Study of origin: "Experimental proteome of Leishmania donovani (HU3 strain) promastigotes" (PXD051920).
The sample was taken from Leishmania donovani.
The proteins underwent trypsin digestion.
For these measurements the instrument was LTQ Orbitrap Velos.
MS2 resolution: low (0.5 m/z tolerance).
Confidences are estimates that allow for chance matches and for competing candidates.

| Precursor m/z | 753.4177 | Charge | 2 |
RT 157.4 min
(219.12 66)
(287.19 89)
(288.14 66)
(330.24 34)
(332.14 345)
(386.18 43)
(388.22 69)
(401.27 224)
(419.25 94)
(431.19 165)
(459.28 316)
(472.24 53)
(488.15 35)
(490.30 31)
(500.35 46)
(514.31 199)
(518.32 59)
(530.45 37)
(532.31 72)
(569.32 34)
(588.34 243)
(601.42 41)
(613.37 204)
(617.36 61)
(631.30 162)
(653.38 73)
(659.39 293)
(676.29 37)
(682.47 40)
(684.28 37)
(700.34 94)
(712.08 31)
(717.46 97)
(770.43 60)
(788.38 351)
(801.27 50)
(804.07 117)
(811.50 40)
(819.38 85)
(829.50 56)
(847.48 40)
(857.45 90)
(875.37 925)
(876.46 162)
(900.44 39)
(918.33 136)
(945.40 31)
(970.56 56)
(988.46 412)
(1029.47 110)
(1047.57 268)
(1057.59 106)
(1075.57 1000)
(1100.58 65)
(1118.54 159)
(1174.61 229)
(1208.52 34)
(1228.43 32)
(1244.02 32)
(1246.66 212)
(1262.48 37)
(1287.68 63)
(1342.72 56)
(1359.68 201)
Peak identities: y(3) at 388.22, y(4) at 459.28, y(5) at 588.34, y(6) at 659.39, y(7) at 788.38, y(8) at 875.37, y(9) at 988.46, y(10) at 1075.57, y(11) at 1174.61, y(12) at 1287.68, b(2) at 219.12, b(3) at 332.14, b(4) at 431.19, b(5) at 518.32, b(6) at 631.30, b(8) at 847.48, b(9) at 918.33, b(10) at 1047.57, b(11) at 1118.54, b(12) at 1246.66, b(13) at 1359.68, y(7)-H2O at 770.43, y(8)-H2O at 857.45, y(9)-H2O at 970.56, y(10)-H2O at 1057.59, b(5)-H2O at 500.35, b(6)-H2O at 613.37, b(7)-H2O at 700.34, b(8)-H2O at 829.50, b(9)-H2O at 900.44, b(10)-H2O at 1029.47, b(11)-H2O at 1100.58, b(13)-NH3 at 1342.72, a(5) at 490.30, y(8) iso1 at 876.46
Peptide: FALVSLSEAEAQIK (99%)
Chemical formula: C68H112N16O22
Precursor error: +4.7 ppm
Precursor neutral mass: 1504.821 Da